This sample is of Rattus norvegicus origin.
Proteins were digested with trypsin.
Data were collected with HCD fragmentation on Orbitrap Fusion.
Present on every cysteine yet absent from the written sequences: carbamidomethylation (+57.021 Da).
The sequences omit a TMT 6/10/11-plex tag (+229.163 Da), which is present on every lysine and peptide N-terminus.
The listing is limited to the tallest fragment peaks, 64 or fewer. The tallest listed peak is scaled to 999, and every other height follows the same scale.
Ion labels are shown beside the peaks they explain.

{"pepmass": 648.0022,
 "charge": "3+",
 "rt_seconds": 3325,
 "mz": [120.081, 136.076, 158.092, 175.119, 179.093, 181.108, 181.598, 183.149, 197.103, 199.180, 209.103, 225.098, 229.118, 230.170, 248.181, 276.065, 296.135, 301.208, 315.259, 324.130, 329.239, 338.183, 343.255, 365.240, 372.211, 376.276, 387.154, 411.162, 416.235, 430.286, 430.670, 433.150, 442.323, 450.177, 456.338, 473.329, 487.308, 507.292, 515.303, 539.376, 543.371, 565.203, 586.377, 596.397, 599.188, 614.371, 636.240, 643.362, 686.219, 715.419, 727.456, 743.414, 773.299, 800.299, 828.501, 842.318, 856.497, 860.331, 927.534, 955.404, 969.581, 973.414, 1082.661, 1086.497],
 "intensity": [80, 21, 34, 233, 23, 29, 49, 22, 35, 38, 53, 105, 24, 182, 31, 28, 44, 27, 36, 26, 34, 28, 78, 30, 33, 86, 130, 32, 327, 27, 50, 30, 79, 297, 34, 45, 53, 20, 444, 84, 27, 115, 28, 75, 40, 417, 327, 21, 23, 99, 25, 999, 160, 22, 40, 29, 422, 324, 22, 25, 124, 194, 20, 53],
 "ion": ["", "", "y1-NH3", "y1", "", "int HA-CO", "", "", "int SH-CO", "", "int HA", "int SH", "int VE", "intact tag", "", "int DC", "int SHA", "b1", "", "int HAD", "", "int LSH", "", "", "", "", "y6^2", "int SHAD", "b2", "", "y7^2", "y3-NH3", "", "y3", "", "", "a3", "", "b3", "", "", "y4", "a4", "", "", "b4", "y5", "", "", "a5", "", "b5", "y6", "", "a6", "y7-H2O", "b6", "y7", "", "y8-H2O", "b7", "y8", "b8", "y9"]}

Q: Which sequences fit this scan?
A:
1. ADVVELLLSHADCDR [99%]

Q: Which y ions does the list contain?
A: y1, y3, y4, y5, y6, y7, y8 and y9.

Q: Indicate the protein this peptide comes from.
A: Protein fem-1 homolog B (Fem1b, P0C6P7), residues 232 to 246.

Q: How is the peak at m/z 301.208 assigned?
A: m/z 301.208 is assigned as b1, that is, the first residue (A), charge 1+.